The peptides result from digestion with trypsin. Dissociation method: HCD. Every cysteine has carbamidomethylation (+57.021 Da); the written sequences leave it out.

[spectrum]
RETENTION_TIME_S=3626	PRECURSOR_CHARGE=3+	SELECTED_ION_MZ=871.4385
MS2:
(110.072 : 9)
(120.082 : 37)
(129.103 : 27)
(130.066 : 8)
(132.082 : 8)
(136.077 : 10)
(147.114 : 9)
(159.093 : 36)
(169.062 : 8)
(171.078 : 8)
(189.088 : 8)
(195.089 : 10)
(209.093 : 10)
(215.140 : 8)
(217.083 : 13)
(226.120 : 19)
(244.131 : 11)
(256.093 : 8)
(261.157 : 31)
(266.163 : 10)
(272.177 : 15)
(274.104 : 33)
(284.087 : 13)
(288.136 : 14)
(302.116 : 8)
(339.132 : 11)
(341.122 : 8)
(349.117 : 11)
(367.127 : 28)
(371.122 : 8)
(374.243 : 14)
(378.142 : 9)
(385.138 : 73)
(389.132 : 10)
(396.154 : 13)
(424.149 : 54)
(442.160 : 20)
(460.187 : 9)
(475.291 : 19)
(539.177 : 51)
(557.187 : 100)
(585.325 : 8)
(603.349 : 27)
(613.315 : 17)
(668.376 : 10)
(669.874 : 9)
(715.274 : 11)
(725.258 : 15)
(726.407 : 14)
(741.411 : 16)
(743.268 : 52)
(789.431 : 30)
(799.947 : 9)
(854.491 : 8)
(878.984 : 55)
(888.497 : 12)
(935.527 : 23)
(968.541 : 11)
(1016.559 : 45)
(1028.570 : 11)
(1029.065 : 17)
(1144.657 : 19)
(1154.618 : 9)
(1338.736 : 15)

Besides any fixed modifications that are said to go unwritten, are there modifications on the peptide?
Yes, namely cyclisation to pyroglutamate on the N-terminus.

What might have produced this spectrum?
1) (pyro)-QGDTGDWIGTFLGHKGAVWGATLNK [99%]

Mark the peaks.
557.187 -> b6; 385.138 -> b4; 878.984 -> y17++; 424.149 -> b5-H2O; 743.268 -> b7; 539.177 -> b6-H2O; 1016.559 -> y10; 120.082 -> F immonium; 159.093 -> W immonium; 274.104 -> internal GDT; 261.157 -> y2; 789.431 -> y7; 367.127 -> b4-H2O; 129.103 -> y1-H2O; 603.349 -> y6; 935.527 -> y18++; 442.160 -> b5; 1144.657 -> y11; 475.291 -> y4; 1029.065 -> y19++ 13C; 725.258 -> b7-H2O; 1338.736 -> y13; 726.407 -> y14++; 374.243 -> y3; 284.087 -> b3; 217.083 -> internal DT; 888.497 -> y8; 244.131 -> y2-NH3; 1028.570 -> y19++; 715.274 -> a7; 195.089 -> internal GH; 266.163 -> internal HK; 389.132 -> internal DTGD; 110.072 -> H immonium; 460.187 -> internal TGDW; 669.874 -> y13++; 147.114 -> y1; 799.947 -> y15++; 256.093 -> a3; 189.088 -> internal DT-CO; 169.062 -> b2; 302.116 -> internal DW; 215.140 -> internal TL

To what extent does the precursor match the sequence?
Theoretical m/z 871.4346; mass error +4.5 ppm.

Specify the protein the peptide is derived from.
Serine-threonine kinase receptor-associated protein (STRAP, Q9Y3F4), residues 45 to 69.

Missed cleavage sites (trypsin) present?
The chain stayed uncut after K15, which makes 1.

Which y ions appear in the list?
y1, y2, y3, y4, y6, y7, y8, y10, y11, y13, y14, y15, y17, y18 and y19.